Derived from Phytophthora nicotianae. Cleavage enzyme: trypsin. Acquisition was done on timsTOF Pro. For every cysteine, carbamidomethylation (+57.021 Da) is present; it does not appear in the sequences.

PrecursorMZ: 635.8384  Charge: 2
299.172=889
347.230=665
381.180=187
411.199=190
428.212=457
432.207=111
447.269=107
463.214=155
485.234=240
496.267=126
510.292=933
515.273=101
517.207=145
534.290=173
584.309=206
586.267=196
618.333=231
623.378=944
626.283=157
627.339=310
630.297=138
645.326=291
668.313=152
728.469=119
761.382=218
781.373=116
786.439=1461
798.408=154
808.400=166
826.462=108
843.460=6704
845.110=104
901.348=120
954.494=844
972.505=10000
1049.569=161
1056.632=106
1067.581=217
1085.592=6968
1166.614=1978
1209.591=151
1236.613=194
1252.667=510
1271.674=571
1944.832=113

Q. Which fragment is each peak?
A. y3 (347.230); y4 (510.292); y5 (623.378); y6 (786.439); y7 (843.460); y8 (972.505); y9 (1085.592); b3 (299.172); b4 (428.212); b5 (485.234); b7 (761.382); y8-H2O (954.494); y9-H2O (1067.581); y9-H2O²⁺ (534.290); b6-H2O (630.297)

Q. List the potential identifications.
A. NALEGYLYSLK [firm, 99%]

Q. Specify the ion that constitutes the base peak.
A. Peak m/z 972.505 -> y8: the last 8 residues (EGYLYSLK), charge 1+.